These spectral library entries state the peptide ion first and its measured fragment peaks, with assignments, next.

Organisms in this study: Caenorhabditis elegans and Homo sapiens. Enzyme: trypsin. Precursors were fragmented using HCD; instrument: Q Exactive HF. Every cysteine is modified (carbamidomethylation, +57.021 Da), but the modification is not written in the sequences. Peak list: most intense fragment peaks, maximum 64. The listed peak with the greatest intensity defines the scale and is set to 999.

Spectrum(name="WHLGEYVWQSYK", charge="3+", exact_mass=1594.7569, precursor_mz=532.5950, x=[110.07, 119.05, 120.08, 127.09, 129.10, 129.11, 130.07, 130.09, 132.08, 136.08, 147.11, 157.78, 159.09, 170.06, 175.12, 177.10, 183.15, 187.09, 197.13, 198.09, 201.12, 211.14, 215.14, 216.10, 223.11, 223.15, 235.11, 235.14, 251.15, 263.14, 296.15, 298.12, 300.16, 302.70, 307.12, 310.18, 315.14, 324.15, 336.17, 339.15, 347.66, 362.12, 384.16, 397.21, 402.17, 409.72, 437.22, 438.24, 475.75, 507.26, 508.24, 525.27, 595.30, 600.28, 623.29, 624.29, 629.32, 677.33, 711.35, 758.36, 786.36, 810.40, 950.48, 1277.39], rel=[240, 67, 313, 68, 329, 50, 92, 199, 135, 999, 352, 51, 926, 287, 99, 72, 99, 132, 51, 60, 131, 61, 95, 50, 92, 64, 106, 81, 85, 96, 67, 102, 73, 97, 130, 171, 149, 558, 74, 50, 133, 248, 76, 515, 65, 58, 212, 63, 88, 144, 271, 174, 86, 83, 352, 65, 71, 79, 713, 151, 342, 75, 65, 54], annotation=["imm(H)", "", "", "", "y1-H2O", "", "", "y1-NH3", "", "imm(Y)", "y1", "", "imm(W)", "", "", "", "", "", "", "int QS-H2O", "", "", "", "int QS", "", "int HL-CO", "", "", "int HL", "y4++", "a2", "", "int LGE", "", "", "y2", "int WQ", "b2", "", "", "y5-NH3++", "", "", "y3", "int WQS", "", "", "", "", "y4-H2O", "y4-NH3", "y4", "a5", "", "b5", "", "", "", "y5", "a6", "b6", "", "", ""])
Posterior probability: 0.99

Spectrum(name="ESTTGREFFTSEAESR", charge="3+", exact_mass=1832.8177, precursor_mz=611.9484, x=[126.06, 128.08, 129.07, 129.10, 130.09, 136.08, 141.10, 143.12, 147.11, 155.08, 157.13, 158.09, 159.08, 159.09, 169.10, 171.08, 171.11, 173.09, 173.13, 175.12, 181.06, 185.09, 185.16, 187.11, 189.09, 198.09, 199.07, 199.18, 201.12, 213.09, 215.14, 216.10, 217.08, 225.10, 228.13, 235.12, 240.10, 244.09, 262.15, 284.17, 304.16, 391.19, 417.24, 462.23, 530.33, 531.31, 579.83, 591.28, 617.36, 678.31, 688.40, 708.33, 714.38, 743.33, 758.85, 779.36, 783.40, 802.44, 809.38, 852.91, 859.47, 862.40, 890.40, 1037.47], rel=[155, 210, 222, 399, 303, 430, 124, 149, 480, 120, 164, 193, 148, 165, 135, 307, 215, 123, 168, 759, 139, 139, 167, 126, 292, 137, 268, 170, 269, 154, 123, 208, 190, 120, 131, 155, 123, 167, 520, 200, 144, 151, 240, 492, 230, 140, 999, 326, 534, 619, 273, 223, 145, 356, 206, 438, 136, 154, 347, 153, 197, 153, 326, 170], annotation=["", "", "", "", "", "", "", "", "", "", "", "y1-NH3", "", "", "", "", "", "", "", "y1", "", "", "", "", "a2", "", "b2-H2O", "", "", "", "", "", "b2", "", "", "", "", "", "y2", "", "", "y3", "", "y4", "", "", "", "y5", "", "y6", "", "y12++", "", "b7-H2O", "y13++", "y7", "", "", "y14++", "y15++", "", "", "b8-H2O", "b9-H2O"])
Posterior probability: 0.99

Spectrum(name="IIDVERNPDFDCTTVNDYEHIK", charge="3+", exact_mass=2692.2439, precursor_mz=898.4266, x=[185.09, 187.11, 199.18, 201.12, 210.06, 223.16, 227.18, 251.15, 254.16, 260.20, 267.11, 272.17, 342.20, 345.16, 369.19, 397.26, 402.18, 430.17, 503.23, 516.25, 526.30, 659.24, 689.36, 726.42, 772.32, 804.39, 826.37, 840.46, 859.38, 860.39, 871.39, 874.38, 875.40, 880.40, 889.41, 900.41, 918.42, 920.42, 939.45, 973.45, 1017.50, 1052.54, 1088.46, 1104.46, 1118.55, 1176.52, 1199.59, 1201.55, 1216.53, 1219.60, 1220.55, 1225.53, 1234.04, 1275.58, 1290.58, 1314.63, 1376.62, 1379.64, 1383.64, 1433.63, 1434.63, 1494.64, 1641.72, 2071.81], rel=[85, 67, 999, 82, 91, 106, 309, 197, 100, 94, 75, 193, 322, 78, 149, 366, 120, 88, 101, 77, 135, 157, 267, 97, 140, 136, 237, 244, 153, 260, 76, 108, 66, 117, 367, 70, 886, 147, 86, 139, 290, 330, 265, 94, 271, 90, 92, 102, 66, 183, 96, 77, 240, 85, 83, 316, 66, 130, 67, 77, 94, 73, 73, 69], annotation=["", "", "a2", "int TV", "", "int HI-CO", "b2", "int HI", "", "y2", "int EH", "", "b3", "", "", "y3", "", "int YEH", "", "", "y4", "", "y5", "b6", "", "y6", "", "b7", "", "", "", "", "", "", "", "y7-H2O", "y7", "", "", "", "y8", "b9", "", "", "y9", "y19++", "b10", "", "", "y10", "", "y20-NH3++", "y20++", "", "y21++", "b11", "", "y11", "", "", "", "y12", "y13", ""])
Posterior probability: 0.99

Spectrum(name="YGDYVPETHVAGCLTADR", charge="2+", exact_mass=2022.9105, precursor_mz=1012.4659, x=[147.11, 158.51, 158.63, 171.08, 175.12, 199.11, 204.09, 210.06, 213.09, 221.09, 225.13, 227.10, 235.14, 239.12, 244.09, 251.10, 263.14, 279.10, 290.15, 302.72, 336.12, 390.17, 407.19, 435.19, 437.21, 447.19, 462.24, 465.21, 471.19, 499.18, 525.24, 536.28, 550.27, 553.23, 564.28, 570.26, 575.32, 598.25, 600.79, 605.28, 635.32, 704.34, 704.84, 713.84, 735.34, 763.38, 792.37, 836.38, 862.34, 863.41, 914.36, 962.48, 995.48, 1062.47, 1099.53, 1200.57, 1252.55, 1263.54, 1329.65, 1408.65, 1409.66, 1426.28, 1426.67, 1525.74], rel=[67, 32, 29, 27, 254, 29, 42, 76, 31, 39, 32, 30, 88, 32, 34, 58, 57, 45, 30, 34, 697, 113, 37, 118, 45, 27, 39, 97, 406, 143, 40, 58, 47, 74, 94, 170, 41, 51, 67, 40, 42, 27, 47, 398, 31, 51, 150, 32, 29, 298, 29, 154, 53, 34, 121, 100, 76, 30, 42, 38, 50, 50, 999, 34], annotation=["", "", "", "", "y1", "int PE-CO", "", "", "", "b2", "", "int PE", "int YV-CO", "int TH", "", "int DY-CO", "int YV", "int DY", "y2", "", "b3", "", "", "int GDYV", "", "", "y4", "int PETH", "a4", "b4", "", "", "y10++", "", "int PETHV", "a5", "y5", "b5", "y11++", "", "int PETHVA", "", "y13-H2O++", "y13++", "y6", "y14++", "y7", "", "", "y8", "", "y9", "", "b9", "y10", "y11", "", "", "", "y13-H2O", "y13-NH3", "", "y13", "y14"])
Posterior probability: 0.99

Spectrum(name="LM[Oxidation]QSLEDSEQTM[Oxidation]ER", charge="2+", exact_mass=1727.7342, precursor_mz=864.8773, x=[129.10, 147.11, 165.07, 171.08, 171.89, 175.12, 180.10, 197.13, 198.09, 201.12, 213.09, 215.14, 216.10, 225.12, 243.13, 244.10, 253.09, 260.20, 261.13, 276.10, 276.17, 302.71, 304.10, 325.19, 332.11, 361.19, 363.13, 389.19, 445.20, 458.21, 476.22, 488.25, 552.24, 590.28, 599.27, 606.25, 680.30, 717.34, 726.32, 776.36, 790.38, 795.40, 801.45, 803.41, 815.40, 832.38, 833.39, 835.43, 847.42, 848.41, 896.38, 947.41, 1011.41, 1076.45, 1140.44, 1189.54, 1253.52, 1276.56, 1340.56, 1341.59, 1386.63, 1387.62, 1404.62, 1468.63], rel=[103, 150, 95, 49, 48, 285, 830, 146, 63, 49, 44, 59, 84, 68, 56, 117, 93, 88, 383, 136, 153, 75, 55, 74, 97, 74, 55, 118, 108, 86, 87, 53, 110, 64, 59, 112, 77, 146, 58, 73, 58, 97, 105, 91, 63, 166, 220, 999, 203, 66, 170, 190, 200, 176, 235, 111, 172, 157, 164, 76, 61, 129, 134, 107], annotation=["", "", "", "", "", "y1", "", "b2-CH4SO", "", "", "", "", "", "", "", "", "", "", "b2", "", "", "", "", "b3-CH4SO", "int EDS", "a3", "int M[Oxidation]QS", "b3", "", "b4-H2O", "b4", "y4-CH4SO", "y4", "", "", "", "y5", "", "", "", "", "", "", "", "", "y7-CH4SO", "", "", "", "", "y7", "y8-CH4SO", "y8", "y9-CH4SO", "y9", "y10-CH4SO", "y10", "y11-CH4SO", "y11", "", "", "", "y12-CH4SO", "y12"])
Posterior probability: 0.99